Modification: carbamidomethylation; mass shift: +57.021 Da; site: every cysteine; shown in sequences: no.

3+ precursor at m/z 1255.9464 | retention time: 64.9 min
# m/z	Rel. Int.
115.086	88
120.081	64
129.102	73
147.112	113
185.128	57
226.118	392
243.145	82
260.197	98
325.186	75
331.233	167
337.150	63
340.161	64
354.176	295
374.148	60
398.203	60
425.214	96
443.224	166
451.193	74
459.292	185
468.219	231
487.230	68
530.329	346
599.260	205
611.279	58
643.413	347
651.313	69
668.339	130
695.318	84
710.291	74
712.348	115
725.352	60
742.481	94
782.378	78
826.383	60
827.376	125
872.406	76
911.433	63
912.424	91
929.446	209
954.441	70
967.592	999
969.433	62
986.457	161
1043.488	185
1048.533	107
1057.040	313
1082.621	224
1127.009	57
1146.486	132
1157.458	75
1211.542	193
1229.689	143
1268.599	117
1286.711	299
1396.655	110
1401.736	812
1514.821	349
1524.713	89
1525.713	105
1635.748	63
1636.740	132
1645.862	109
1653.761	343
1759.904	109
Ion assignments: 147.112 = y1; 260.197 = y2; 331.233 = y3; 459.292 = y4; 530.329 = y5; 643.413 = y6; 742.481 = y7; 967.592 = y9; 1082.621 = y10; 1229.689 = y11; 1286.711 = y12; 1401.736 = y13; 1514.821 = y14; 1645.862 = y15; 1759.904 = y16; 1057.040 = y19++; 185.128 = b2; 443.224 = b5; 668.339 = b7; 725.352 = b8; 782.378 = b9; 929.446 = b10; 1043.488 = b12; 1268.599 = b14; 1396.655 = b15; 1524.713 = b16; 1653.761 = b17; 129.102 = y1-H2O; 1048.533 = y19-NH3++; 425.214 = b5-H2O; 651.313 = b7-NH3; 911.433 = b10-H2O; 912.424 = b10-NH3; 969.433 = b11-NH3; 1635.748 = b17-H2O; 1636.740 = b17-NH3; 226.118 = internal PQ; 325.186 = internal PQV; 340.161 = internal NPQ; 354.176 = internal PQQ; 374.148 = internal QNM; 468.219 = internal PQQN; 487.230 = internal QNML; 599.260 = internal PQQNM; 611.279 = internal PQQQQ(deam); 712.348 = internal PQQNML; 120.081 = Imm-F; 1525.713 = b16 isotope
Suggested sequence: LAGSNPQGGFGGPQQQQ(deam)PQQNMLN(deam)GFDPQVLAQALK (0.70); else LAGSNPQGGFGGPQQQ(deam)QPQQNMLN(deam)GFDPQVLAQALK (0.20)
Same sequence; the site is what is uncertain.
Neutral mass: 3764.817 Da

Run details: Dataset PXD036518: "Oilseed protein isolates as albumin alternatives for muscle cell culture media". Conditions of this sample: organism: Brassica napus; material: rapeseed protein isolate; extract: alkaline extraction, acid precipitation, soluble at pH 7.2, ultrafiltration 3 kDa. Digestion of the proteins employed trypsin. Acquisition: HCD on Orbitrap Exploris 480.